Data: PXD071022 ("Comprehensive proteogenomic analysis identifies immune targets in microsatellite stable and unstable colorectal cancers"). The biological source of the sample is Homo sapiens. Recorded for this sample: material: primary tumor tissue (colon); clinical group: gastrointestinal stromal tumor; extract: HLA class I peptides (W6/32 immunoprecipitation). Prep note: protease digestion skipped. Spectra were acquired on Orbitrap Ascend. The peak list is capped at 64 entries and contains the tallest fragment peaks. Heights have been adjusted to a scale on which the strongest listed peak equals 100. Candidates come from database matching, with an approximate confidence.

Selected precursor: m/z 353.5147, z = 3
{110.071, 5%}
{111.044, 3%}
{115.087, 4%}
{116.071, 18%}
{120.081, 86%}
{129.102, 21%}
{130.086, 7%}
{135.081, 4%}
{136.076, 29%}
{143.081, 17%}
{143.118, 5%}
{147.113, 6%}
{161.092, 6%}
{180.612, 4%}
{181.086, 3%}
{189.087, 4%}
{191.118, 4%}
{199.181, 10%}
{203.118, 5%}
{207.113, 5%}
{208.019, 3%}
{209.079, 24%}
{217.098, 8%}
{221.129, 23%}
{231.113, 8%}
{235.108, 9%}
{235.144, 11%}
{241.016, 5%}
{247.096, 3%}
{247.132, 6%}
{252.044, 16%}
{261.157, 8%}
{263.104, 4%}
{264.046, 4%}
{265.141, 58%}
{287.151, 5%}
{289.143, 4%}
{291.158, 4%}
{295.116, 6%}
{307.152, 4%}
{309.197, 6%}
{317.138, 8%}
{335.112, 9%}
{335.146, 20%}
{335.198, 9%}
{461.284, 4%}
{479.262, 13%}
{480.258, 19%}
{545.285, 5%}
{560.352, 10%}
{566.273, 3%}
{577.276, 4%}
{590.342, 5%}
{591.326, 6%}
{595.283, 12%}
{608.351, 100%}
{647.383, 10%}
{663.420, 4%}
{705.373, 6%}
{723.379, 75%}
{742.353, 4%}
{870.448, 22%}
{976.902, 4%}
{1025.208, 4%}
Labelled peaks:
120.081  imm(F)
129.102  y1-H2O
130.086  y1-NH3
147.113  y1
161.092  a2
189.087  b2
461.284  y4
566.273  FDFR internal
590.342  y5-H2O
591.326  y5-NH3
608.351  y5
705.373  y6-H2O
723.379  y6
870.448  y7
Proposed peptide: STFDFRTGK
ID confidence: near certain
Also possible: none
Modified residues: none; Elemental formula: C47H71N13O15; Calculated monoisotopic mass: 1057.5193 Da; Precursor mass error: +2.8 ppm; Explained intensity: 43%; Cleavages seen: 5 of 8; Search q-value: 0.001; Protein: Methyl-CpG-binding domain protein 3 (MBD3, O95983); Organism: Homo sapiens; Order not fixed by the main ion series: S1-T2, R6-G8